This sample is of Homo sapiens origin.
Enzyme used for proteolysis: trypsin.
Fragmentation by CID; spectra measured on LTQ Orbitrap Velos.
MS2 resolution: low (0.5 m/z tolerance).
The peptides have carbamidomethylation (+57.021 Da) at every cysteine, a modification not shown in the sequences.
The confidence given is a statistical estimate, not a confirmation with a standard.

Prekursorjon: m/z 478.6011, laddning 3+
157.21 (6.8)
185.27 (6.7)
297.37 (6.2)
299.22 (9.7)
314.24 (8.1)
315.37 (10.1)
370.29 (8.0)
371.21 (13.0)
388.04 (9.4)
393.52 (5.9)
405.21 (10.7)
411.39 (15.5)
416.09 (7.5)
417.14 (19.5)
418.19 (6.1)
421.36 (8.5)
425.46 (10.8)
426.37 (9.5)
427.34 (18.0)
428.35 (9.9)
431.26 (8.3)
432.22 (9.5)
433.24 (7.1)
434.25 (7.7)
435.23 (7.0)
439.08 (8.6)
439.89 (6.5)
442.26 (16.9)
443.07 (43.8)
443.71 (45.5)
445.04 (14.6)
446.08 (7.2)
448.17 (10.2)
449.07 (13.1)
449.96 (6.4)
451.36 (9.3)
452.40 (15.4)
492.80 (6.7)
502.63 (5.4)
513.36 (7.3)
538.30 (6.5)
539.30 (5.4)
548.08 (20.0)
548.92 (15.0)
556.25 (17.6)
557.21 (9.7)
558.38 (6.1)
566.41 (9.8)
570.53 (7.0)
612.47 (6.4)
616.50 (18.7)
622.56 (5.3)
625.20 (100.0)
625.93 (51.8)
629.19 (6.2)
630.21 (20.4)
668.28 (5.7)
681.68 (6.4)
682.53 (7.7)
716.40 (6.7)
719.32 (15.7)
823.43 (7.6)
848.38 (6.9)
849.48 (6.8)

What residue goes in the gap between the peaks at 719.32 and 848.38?
Difference 129.06, in line with glutamate (E) (residue mass 129.04).

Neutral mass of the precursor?
M = (m/z − 1.00728) × 3 = 1432.781 Da.

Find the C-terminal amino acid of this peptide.
Residue: arginine (R).

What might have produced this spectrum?
AIK[+8.0142]EK[+8.0142]EYEIER[+10.0083]
P(correct): 0.99

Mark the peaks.
y2 314.24
y3 427.34
b4-H2O 432.22
y7 2+ 492.80
y4-H2O 538.30
y4 556.25
b10-H2O 2+ or y9-H2O 2+ 616.50
y9 2+ or b10 2+ 625.20
y5 719.32
y6 848.38